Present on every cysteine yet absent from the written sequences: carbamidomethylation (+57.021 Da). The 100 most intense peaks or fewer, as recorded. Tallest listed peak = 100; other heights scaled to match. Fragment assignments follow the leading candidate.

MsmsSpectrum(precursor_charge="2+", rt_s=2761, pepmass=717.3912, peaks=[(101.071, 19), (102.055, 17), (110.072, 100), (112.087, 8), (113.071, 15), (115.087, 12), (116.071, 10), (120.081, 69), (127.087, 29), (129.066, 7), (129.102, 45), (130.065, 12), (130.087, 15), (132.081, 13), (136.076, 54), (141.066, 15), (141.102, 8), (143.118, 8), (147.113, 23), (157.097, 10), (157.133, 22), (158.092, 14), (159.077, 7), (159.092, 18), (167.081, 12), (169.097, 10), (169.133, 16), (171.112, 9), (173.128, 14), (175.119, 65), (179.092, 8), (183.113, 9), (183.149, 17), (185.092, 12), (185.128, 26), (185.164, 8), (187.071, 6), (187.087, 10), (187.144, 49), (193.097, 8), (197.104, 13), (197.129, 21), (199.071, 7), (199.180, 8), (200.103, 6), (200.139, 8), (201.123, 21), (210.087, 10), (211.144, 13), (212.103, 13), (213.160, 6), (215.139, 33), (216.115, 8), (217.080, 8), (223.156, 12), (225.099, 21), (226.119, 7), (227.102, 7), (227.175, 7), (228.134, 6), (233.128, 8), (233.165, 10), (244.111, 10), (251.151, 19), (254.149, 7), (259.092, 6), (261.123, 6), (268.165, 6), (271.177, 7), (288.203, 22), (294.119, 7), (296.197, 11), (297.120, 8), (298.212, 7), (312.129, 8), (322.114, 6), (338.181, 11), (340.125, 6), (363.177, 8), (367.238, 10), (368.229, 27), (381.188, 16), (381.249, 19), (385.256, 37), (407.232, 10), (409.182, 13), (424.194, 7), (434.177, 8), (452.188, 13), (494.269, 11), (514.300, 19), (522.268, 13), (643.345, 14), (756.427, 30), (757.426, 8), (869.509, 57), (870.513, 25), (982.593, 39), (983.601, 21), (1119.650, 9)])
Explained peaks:
175.119 → y1
288.203 → y2
385.256 → y3
514.300 → y4
643.345 → y5
756.427 → y6
869.509 → y7
982.593 → y8
1119.650 → y9
141.066 → b1
452.188 → b4
158.092 → y1-17
271.177 → y2-17
368.229 → y3-17
210.087 → b2-18
297.120 → b3-18
434.177 → b4-18
113.071 → a1
200.103 → a2
424.194 → a4
294.119 → internal SSH-18
312.129 → internal SSH
338.181 → internal SHL
102.055 → Imm-E
110.072 → Imm-H
112.087 → Imm-R-17
757.426 → y6 13C
870.513 → y7 13C
983.601 → y8 13C
Peptide: [Carbamyl]-PSSHLLLEEPIR - 90%
Chemical formula: C63H104N18O20 | Calculated monoisotopic mass: 1432.7674 Da | Mass error: +0.3 ppm | Share of listed intensity explained: 38% | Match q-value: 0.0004 | Observed mass: 1432.768 Da

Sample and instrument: Digested with trypsin. Which fragmentation method? HCD.